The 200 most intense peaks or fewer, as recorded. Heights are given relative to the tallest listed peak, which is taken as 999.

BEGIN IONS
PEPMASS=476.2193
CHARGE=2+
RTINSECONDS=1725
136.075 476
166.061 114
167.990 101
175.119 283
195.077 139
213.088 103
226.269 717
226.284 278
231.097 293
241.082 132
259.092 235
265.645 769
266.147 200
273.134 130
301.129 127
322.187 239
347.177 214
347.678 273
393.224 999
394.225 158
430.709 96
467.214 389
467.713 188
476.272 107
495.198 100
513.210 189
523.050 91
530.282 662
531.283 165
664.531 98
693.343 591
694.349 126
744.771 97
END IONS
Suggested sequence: EEYHAFR, 99%
Modifications: none | Calculated monoisotopic mass: 950.4246 Da | Mass error: -0.6 ppm | Share of listed intensity explained: 72% | Bonds covered: 5 of 6 | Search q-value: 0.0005 | Species: Chlamydomonas reinhardtii
Assignments: 393.224 y3, 265.645 y4++, 530.282 y4, 693.343 y5, 136.075 imm Y, 467.214 prec-H2O++, 231.097 a2, 175.119 y1, 322.187 y2, 259.092 b2, 347.177 y5++, 266.147 y4++ M+1, 467.713 prec-H2O++ M+1, 531.283 y4 M+1, 394.225 y3 M+1, 241.082 b2-H2O, 273.134 YH-CO internal, 301.129 YH internal, 694.349 y5 M+1

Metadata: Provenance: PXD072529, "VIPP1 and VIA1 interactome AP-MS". Organisms in this study: Synechocystis sp. PCC 6803 and Chlamydomonas reinhardtii. The study identifies interaction partners of the chloroplast protein VIA1 and the thylakoid remodelling factor VIPP1, using FLAG and anti-VIPP1 co-immunoprecipitation with mass spectrometry in Chlamydomonas reinhardtii under standard and high light, in wild type and via1 backgrounds, with bead-only or untagged controls. A FLAG IP of a tagged VIA1 ortholog in Synechocystis sp. PCC 6803 tests conservation. Conditions of this sample: extract: co-immunoprecipitation eluate, in-gel trypsin digest. The digesting enzyme was trypsin. The peptide ions were fragmented by HCD.